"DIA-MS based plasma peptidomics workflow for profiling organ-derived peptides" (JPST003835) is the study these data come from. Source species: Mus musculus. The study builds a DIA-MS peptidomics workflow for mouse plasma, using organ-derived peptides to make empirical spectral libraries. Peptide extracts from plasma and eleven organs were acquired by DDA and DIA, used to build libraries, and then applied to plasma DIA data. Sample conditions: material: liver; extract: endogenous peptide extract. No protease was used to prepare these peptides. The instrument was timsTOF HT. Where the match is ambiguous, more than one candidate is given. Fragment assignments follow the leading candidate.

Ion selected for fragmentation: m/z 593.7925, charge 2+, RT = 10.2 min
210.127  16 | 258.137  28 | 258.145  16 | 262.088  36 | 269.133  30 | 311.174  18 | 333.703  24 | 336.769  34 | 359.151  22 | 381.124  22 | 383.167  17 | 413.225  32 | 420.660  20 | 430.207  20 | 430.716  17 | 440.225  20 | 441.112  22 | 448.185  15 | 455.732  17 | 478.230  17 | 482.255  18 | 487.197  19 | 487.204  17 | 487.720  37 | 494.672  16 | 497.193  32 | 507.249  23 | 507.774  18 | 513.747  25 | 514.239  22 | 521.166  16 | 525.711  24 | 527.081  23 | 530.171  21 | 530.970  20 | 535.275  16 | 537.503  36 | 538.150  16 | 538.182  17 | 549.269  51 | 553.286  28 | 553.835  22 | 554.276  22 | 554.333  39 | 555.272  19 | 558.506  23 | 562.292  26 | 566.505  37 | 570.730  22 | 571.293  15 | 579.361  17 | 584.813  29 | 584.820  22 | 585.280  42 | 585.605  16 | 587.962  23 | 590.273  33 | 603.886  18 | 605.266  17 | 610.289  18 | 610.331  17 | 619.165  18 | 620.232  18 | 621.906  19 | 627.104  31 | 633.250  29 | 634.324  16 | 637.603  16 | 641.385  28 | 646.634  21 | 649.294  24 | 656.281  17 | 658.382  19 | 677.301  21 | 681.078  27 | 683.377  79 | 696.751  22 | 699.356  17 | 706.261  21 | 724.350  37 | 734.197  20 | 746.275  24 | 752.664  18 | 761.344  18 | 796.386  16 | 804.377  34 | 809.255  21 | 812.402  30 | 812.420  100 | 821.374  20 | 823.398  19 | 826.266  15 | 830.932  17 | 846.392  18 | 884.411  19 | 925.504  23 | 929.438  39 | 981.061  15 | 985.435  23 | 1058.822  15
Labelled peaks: [(258.145, "y3"), (554.333, "y6"), (683.377, "y7"), (812.420, "y8"), (925.504, "y9"), (262.088, "b2"), (633.250, "b5"), (761.344, "b6"), (929.438, "b8"), (513.747, "b9++"), (549.269, "b10++"), (311.174, "y4-H2O"), (585.280, "prec-NH3++")]
Proposed peptide: M(ox)NLEEKPAPAA [0.99]
Modifications: oxidation on M1
Elemental formula: C50H83N13O18S
Backbone bonds with an ion: 8 of 10
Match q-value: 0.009
Species: Mus musculus
Neutral mass: 1185.570 Da